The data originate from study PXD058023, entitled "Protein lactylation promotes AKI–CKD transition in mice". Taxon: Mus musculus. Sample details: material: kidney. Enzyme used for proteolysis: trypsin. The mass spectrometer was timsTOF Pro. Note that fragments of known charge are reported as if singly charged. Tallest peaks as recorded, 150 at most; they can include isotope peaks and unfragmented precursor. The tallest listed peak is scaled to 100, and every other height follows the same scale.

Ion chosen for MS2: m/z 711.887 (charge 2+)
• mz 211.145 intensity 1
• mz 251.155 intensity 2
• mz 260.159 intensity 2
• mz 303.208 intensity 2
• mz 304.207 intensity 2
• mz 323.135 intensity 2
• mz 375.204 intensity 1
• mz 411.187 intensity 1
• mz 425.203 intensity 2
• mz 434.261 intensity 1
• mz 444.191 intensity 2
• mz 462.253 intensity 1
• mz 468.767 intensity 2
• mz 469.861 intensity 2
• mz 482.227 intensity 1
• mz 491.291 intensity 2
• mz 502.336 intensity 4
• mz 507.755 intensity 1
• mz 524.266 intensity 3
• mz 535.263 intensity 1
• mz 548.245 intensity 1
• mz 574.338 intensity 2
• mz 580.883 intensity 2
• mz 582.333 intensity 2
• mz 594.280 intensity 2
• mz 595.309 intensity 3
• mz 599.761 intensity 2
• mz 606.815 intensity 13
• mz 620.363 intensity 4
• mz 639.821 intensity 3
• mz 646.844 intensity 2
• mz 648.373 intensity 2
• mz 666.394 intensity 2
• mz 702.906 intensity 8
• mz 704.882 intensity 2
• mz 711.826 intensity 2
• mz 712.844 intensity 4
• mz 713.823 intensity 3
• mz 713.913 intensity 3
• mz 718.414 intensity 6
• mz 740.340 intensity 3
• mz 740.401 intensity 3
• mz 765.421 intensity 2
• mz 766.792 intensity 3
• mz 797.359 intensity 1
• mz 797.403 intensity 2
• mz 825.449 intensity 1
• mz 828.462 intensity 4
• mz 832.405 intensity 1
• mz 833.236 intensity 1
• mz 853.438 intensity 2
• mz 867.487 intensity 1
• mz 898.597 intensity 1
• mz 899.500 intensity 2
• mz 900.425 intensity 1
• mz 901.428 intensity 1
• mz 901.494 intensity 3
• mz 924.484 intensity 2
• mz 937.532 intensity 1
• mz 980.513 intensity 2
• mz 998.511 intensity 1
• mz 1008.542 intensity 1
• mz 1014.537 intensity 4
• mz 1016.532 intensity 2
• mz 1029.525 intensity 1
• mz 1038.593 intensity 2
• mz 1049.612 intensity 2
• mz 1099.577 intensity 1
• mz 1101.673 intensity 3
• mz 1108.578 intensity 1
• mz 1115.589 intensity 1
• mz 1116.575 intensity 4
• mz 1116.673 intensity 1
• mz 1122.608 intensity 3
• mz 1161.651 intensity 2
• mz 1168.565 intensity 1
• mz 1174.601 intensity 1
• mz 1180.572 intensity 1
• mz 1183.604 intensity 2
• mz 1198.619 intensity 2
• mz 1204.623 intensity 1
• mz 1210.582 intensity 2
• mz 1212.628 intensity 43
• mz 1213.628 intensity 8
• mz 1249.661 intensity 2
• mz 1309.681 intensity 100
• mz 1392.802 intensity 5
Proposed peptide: LPPTDAYYK(hib)LR
Match probability: 0.90
Modifications: hydroxyisobutyrylation on K9
Molecular formula: C67H103N15O19
Theoretical neutral mass: 1421.7555 Da
Source protein: 116 kDa U5 small nuclear ribonucleoprotein component (Eftud2, O08810)
Protein's organism: Mus musculus
Neutral mass: 1421.759 Da
Fragment annotation: b2 at 211.145, internal-PPTD at 411.187, internal-PPTDA at 482.227, y3 at 502.336, b6 at 595.309, y9++ at 606.815, y4-NH3 at 648.373, y5 at 828.462, y6 at 899.500, y9 at 1212.628, y9 13C at 1213.628, y10 at 1309.681